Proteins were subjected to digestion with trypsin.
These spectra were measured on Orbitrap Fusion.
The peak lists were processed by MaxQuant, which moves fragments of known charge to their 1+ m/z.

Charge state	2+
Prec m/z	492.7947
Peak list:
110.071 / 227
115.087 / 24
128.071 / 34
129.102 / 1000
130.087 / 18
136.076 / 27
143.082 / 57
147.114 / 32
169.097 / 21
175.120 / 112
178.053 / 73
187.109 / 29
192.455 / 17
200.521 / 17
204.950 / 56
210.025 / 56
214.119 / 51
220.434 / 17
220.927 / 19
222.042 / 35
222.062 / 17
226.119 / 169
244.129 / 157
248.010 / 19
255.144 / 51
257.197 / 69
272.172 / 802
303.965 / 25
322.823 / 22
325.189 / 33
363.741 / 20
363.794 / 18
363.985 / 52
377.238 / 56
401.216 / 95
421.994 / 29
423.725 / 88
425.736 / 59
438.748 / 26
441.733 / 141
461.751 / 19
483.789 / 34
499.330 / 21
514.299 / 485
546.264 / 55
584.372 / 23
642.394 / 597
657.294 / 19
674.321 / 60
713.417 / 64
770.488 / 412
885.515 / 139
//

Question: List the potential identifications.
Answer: VDKKIEPR
Posterior probability: 99%
Also possible: none

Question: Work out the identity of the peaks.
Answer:
- y1, 175.120
- a2, 187.109
- int DK, 244.129
- y2-NH3, 255.144
- int KK, 257.197
- y2, 272.172
- b3-H2O, 325.189
- y6-NH3++, 377.238
- y3, 401.216
- p-H2O++, 483.789
- y4, 514.299
- b5, 584.372
- y5, 642.394
- b6, 713.417
- y6, 770.488
- y7, 885.515

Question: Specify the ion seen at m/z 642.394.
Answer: Peak m/z 642.394 -> y5: the last 5 residues (KIEPR), charge 1+.

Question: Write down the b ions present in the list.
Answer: b5 and b6.

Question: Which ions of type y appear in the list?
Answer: y1, y2, y3, y4, y5, y6 and y7.